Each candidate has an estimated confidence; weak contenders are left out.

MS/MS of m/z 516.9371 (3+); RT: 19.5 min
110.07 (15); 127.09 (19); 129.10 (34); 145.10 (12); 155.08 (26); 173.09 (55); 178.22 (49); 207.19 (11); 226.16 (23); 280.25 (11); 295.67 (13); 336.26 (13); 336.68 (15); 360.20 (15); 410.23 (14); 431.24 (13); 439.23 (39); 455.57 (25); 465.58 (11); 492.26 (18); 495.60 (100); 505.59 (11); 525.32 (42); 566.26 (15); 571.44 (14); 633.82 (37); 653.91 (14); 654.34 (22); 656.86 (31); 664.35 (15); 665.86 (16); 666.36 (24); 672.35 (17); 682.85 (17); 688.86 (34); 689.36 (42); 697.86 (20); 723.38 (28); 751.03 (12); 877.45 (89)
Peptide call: GPKGGKM(ox)PGGPKPGGGPG
Match confidence: 0.90
Mods: oxidation on M7; Chemical formula: C66H109N21O20S; Cleavages seen: 7 of 17; Source protein: Splicing factor, proline- and glutamine-rich (SFPQ, P23246)
Explained peaks:
127.09 a2
155.08 b2
173.09 y2
226.16 int. PK
336.68 b7²⁺
439.23 y11²⁺
465.58 y16³⁺
495.60 prec-CH4SO³⁺
525.32 b6
633.82 y15²⁺
654.34 b7-H2O
665.86 y16-CH4SO²⁺
666.36 y8
672.35 b7
688.86 b16²⁺
689.36 b16²⁺+i
697.86 y16²⁺
723.38 y9
877.45 y11

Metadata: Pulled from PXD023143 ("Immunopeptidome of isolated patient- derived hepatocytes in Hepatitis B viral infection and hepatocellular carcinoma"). Organism of origin: Homo sapiens. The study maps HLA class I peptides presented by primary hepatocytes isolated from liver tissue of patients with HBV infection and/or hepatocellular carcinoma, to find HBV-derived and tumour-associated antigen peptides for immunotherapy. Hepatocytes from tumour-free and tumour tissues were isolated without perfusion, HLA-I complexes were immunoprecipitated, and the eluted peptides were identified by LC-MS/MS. Conditions of this sample: extract: HLA-I bound peptides (immunoprecipitation). The peptides under study were measured in the absence of a protease digestion step. Acquired on Orbitrap Fusion Lumos with HCD.